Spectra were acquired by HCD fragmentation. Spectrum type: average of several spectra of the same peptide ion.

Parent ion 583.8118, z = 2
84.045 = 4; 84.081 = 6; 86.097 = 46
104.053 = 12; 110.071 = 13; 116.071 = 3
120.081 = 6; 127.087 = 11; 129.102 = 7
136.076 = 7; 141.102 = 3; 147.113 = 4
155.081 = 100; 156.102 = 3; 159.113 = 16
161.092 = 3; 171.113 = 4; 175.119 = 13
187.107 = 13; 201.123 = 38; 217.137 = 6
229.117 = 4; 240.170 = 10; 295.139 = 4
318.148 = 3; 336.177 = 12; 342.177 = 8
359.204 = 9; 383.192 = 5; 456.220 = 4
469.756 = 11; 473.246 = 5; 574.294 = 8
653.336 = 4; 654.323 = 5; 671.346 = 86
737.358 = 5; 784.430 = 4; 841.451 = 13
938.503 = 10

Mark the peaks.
{"175.119": "y1 +R", "359.204": "y3 +PS", "473.246": "y4 +N", "574.294": "y5 +T", "671.346": "y6 +P", "336.177": "y6++", "784.430": "y7 +L", "841.451": "y8 +G", "938.503": "y9 +P", "469.756": "y9++", "229.117": "b2 +DI", "383.192": "b4 +PG", "342.177": "y3-NH3", "456.220": "y4-NH3", "653.336": "y6-H2O", "654.323": "y6-NH3", "201.123": "a2", "127.087": "int(PG-CO)", "155.081": "int(PG)", "171.113": "int(GL)", "86.097": "L/I immonium"}

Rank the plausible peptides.
#1 DIPGLPTNPSR	0.99

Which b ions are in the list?
b2 and b4.

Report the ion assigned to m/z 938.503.
Ion: y9. m/z: 938.503. Corresponds to the last 9 residues (PGLPTNPSR), charge 1+.

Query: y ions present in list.
y1, y3, y4, y5, y6, y7, y8 and y9.